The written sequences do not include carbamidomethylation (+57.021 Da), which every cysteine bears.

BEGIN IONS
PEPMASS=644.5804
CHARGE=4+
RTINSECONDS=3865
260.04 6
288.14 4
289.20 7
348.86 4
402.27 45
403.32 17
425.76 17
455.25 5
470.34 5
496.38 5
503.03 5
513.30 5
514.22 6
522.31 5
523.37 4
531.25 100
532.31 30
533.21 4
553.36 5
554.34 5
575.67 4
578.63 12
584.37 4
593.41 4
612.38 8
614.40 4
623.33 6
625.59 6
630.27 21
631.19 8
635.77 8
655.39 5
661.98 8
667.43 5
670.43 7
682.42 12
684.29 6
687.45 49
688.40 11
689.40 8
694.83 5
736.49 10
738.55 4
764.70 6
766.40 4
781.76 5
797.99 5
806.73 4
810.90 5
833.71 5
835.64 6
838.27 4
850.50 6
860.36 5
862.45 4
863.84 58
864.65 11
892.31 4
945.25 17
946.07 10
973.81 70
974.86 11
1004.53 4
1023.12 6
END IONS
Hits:
* KLGIWDANLHDYEGLYGVELNR (0.90)
Formula: C117H175N31O35; Error: +2.3 ppm; Matched intensity: 66%; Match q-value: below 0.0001; Measured neutral mass: 2574.292 Da
Ions assigned:
- 289.20: y2
- 402.27: y3
- 403.32: y3 iso1
- 425.76: y7^2
- 513.30: y4-H2O
- 531.25: y4
- 532.31: y4 iso1
- 612.38: y5-H2O
- 630.27: y5
- 631.19: y5 iso1
- 682.42: b18^3
- 687.45: y6
- 688.40: y6 iso1
- 766.40: b7-H2O
- 850.50: y7
- 863.84: b15^2
- 945.25: b16^2
- 973.81: b17^2
- 1023.12: b18^2

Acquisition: Sample: Cutibacterium granulosum DSM 20700. enzyme=trypsin. Spectra from Orbitrap Fusion Lumos, fragmentation method CID. Fragments were measured at unit resolution, so match them within 0.5 m/z.